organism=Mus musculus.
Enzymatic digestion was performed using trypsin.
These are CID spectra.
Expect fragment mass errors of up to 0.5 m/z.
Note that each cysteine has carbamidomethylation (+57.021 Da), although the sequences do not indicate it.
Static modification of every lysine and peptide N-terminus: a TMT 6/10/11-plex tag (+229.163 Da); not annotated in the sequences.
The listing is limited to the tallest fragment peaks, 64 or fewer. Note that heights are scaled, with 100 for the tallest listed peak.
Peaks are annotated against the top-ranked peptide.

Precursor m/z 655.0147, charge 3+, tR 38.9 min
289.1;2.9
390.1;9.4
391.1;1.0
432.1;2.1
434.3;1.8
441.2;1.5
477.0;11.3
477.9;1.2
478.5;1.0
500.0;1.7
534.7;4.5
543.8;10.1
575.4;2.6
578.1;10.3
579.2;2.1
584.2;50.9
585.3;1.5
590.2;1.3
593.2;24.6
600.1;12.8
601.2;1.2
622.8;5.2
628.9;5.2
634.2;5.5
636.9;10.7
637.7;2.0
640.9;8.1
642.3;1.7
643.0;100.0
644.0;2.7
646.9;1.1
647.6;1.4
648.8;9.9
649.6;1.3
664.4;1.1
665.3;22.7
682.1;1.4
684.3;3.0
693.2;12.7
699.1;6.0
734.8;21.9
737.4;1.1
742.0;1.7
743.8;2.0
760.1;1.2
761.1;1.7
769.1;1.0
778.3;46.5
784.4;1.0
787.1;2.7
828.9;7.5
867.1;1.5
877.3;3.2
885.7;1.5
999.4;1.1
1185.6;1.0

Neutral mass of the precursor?
With 1.00728 as the proton mass, (m/z − 1.00728) × 3 = 1962.022 Da.

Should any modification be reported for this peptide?
None.

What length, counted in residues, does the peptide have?
The peptide has 17 residues.

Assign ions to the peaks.
289.1 is y2, 390.1 is y3, 391.1 is y3 isotope, 432.1 is b2, 477.0 is y4, 477.9 is y4 isotope, 534.7 is b9-H2O²⁺, 543.8 is b9²⁺, 578.1 is y5, 579.2 is y5 isotope, 584.2 is b10-H2O²⁺, 593.2 is b10²⁺, 600.1 is b4, 601.2 is b4 isotope, 634.2 is y12²⁺, 640.9 is b11-H2O²⁺, 648.8 is prec-H2O³⁺, 665.3 is y6, 684.3 is b12-H2O²⁺, 693.2 is b12²⁺, 734.8 is b13-H2O²⁺, 743.8 is b13²⁺, 778.3 is y7, 828.9 is b15-H2O²⁺, 877.3 is y8

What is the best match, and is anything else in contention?
TTPAPSTNSVLSTSTNR
How sure: high

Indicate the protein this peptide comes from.
Serine/threonine-protein kinase MARK2 (Mark2, Q05512), residues 463 to 479.

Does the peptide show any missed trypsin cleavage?
None.

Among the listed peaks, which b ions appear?
b2, b4, b9, b10, b12 and b13.

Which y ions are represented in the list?
y2, y3, y4, y5, y6, y7, y8 and y12.